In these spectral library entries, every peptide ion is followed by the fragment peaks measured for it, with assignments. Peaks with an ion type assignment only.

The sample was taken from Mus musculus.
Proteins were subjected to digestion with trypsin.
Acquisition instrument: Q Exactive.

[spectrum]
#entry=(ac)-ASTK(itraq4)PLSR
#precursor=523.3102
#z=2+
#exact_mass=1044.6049
| peak_mz | RelativeIntensity [%] | Annotation |
| ---: | ---: | ---: |
| 145.108 | 31 | cleaved tag |
| 158.092 | 16 | y1-NH3 |
| 175.119 | 91 | y1 |
| 183.149 | 11 | internal PL-CO |
| 211.144 | 10 | internal PL |
| 245.124 | 17 | y2-NH3 |
| 262.151 | 11 | y2 |
| 372.746 | 18 | y5^2+ |
| 423.270 | 29 | y6^2+ |
| 455.261 | 26 | y4-NH3 |
| 457.781 | 10 | y7-H2O^2+ |
| 461.285 | 9 | internal STK(itraq4) |
| 466.786 | 70 | y7^2+ |
| 472.288 | 100 | y4 |
| 514.307 | 46 | prec-H2O^2+ |
| 546.337 | 22 | a4 |
| 556.321 | 22 | b4-H2O |
| 574.332 | 56 | b4 |
| 744.486 | 21 | y5 |
| 784.470 | 10 | b6 |
| 845.533 | 16 | y6 |
| 932.566 | 14 | y7 |
Match confidence: confident, 99%

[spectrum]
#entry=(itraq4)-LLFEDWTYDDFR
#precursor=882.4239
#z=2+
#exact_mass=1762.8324
| peak_mz | RelativeIntensity [%] | Annotation |
| ---: | ---: | ---: |
| 120.081 | 12 | immonium F |
| 136.076 | 4 | immonium Y |
| 145.108 | 27 | cleaved tag |
| 158.092 | 8 | y1-NH3 |
| 159.092 | 7 | immonium W |
| 175.119 | 23 | y1 |
| 230.198 | 13 | a1 |
| 258.193 | 27 | b1 |
| 277.118 | 2 | internal FE |
| 288.134 | 2 | internal WT |
| 305.161 | 10 | y2-NH3 |
| 322.187 | 100 | y2 |
| 343.282 | 2 | a2 |
| 371.277 | 12 | b2 |
| 392.145 | 6 | internal FED |
| 394.124 | 4 | internal YDD |
| 403.160 | 2 | internal DWT |
| 420.187 | 3 | y3-NH3 |
| 437.214 | 18 | y3 |
| 490.350 | 6 | a3 |
| 495.171 | 3 | internal TYDD |
| 518.346 | 6 | b3 |
| 552.242 | 2 | y4 |
| 647.389 | 5 | b4 |
| 715.305 | 4 | y5 |
| 762.416 | 14 | b5 |
| 816.351 | 4 | y6 |
| 1002.431 | 21 | y7 |
| 1117.458 | 6 | y8 |
| 1246.500 | 4 | y9 |
| 1393.568 | 6 | y10 |
| 1506.650 | 4 | y11 |
Match confidence: confident, 99%

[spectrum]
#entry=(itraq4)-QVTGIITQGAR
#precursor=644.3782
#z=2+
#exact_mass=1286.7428
| peak_mz | RelativeIntensity [%] | Annotation |
| ---: | ---: | ---: |
| 145.108 | 46 | cleaved tag |
| 158.093 | 13 | y1-NH3 |
| 175.119 | 42 | y1 |
| 245.173 | 21 | a1 |
| 272.159 | 7 | internal TGI |
| 273.168 | 90 | b1 |
| 286.151 | 10 | y3-NH3 |
| 303.177 | 7 | y3 |
| 344.241 | 7 | a2 |
| 372.236 | 18 | b2 |
| 414.209 | 8 | y4-NH3 |
| 431.236 | 9 | y4 |
| 455.273 | 11 | b3-H2O |
| 473.285 | 8 | b3 |
| 515.258 | 10 | y5-NH3 |
| 530.306 | 29 | b4 |
| 532.284 | 16 | y5 |
| 626.361 | 7 | b5-NH3 |
| 635.866 | 31 | prec-NH3^2+ |
| 756.475 | 10 | b6 |
| 758.453 | 13 | y7 |
| 815.474 | 54 | y8 |
| 916.522 | 100 | y9 |
| 1015.590 | 100 | y10 |
Match confidence: confident, 99%